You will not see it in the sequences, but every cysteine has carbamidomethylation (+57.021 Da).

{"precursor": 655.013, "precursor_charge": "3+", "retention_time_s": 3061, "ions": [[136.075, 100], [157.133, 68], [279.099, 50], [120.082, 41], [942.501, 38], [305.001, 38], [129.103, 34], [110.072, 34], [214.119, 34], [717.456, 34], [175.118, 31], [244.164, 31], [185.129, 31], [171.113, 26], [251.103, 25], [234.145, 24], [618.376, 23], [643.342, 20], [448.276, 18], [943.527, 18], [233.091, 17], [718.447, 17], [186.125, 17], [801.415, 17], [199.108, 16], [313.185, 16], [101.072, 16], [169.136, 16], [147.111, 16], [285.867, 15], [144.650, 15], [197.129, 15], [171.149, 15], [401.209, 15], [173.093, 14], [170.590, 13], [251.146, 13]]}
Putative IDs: {"ALQDLAHVGSVASALEPER": 0.90}
Mods: none; Formula: C84H139N25O29; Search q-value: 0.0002; Species: Mycobacterium tuberculosis; Neutral mass: 1962.017 Da; Stretches of unproven order: A1-L2, D4-A12, S13-A14, L15-E16, P17-E18
Fragment assignments: 175.12 -> y1 | 401.21 -> y3 | 643.34 -> y5 | 801.42 -> y7 | 185.13 -> b2 | 313.19 -> b3 | 157.13 -> a2 | 101.07 -> Imm-Q | 110.07 -> Imm-H

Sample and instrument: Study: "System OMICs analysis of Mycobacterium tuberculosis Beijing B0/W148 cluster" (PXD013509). The sample comes from Mycobacterium tuberculosis. Sample details: material: cells; medium: Middlebrook 7H9 with OADC; extract: whole-cell lysate, in-gel trypsin digest. Cleaved with trypsin. The instrument used was Q Exactive.